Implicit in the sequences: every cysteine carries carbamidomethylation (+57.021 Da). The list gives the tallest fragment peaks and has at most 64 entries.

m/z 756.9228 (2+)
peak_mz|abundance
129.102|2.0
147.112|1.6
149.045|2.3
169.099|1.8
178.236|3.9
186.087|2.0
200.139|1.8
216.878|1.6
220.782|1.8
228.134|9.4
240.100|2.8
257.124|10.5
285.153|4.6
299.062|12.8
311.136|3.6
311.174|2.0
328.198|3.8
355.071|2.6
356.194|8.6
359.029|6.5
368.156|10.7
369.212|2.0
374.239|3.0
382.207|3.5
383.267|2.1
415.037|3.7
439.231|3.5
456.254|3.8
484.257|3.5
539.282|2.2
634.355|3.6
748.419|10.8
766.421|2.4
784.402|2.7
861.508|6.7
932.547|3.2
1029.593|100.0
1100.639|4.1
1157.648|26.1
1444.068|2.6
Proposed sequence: AGVQGAPALSSTVQVK (0.99)
Mods: none | Calculated mass: 1511.8308 Da | Matched intensity: 74% | Bond coverage: 9 of 15 | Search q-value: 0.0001 | Organism: Trichoplusia ni | Neutral mass: 1511.831 Da
Explained peaks:
  129.102 y1-18
  147.112 y1
  169.099 AP internal
  186.087 QG internal
  200.139 a3
  228.134 b3
  257.124 QGA internal
  285.153 GVQ internal
  328.198 a4
  356.194 b4
  369.212 PALS internal
  374.239 y3
  456.254 a6
  484.257 b6
  634.355 y13-18^2
  748.419 y7
  861.508 y8
  932.547 y9
  1029.593 y10
  1100.639 y11
  1157.648 y12

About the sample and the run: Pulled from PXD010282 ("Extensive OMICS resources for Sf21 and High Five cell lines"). The study covers Spodoptera frugiperda and Trichoplusia ni. Sample conditions: strain: High Five; material: cells; extract: tryptic peptides, high pH reversed-phase prefractionated; method: MaxQuant Andromeda peak list, HCD FTMS. Digestion enzyme: trypsin. Multiply charged fragments may be listed at their singly charged m/z, since the data were charge-deconvoluted.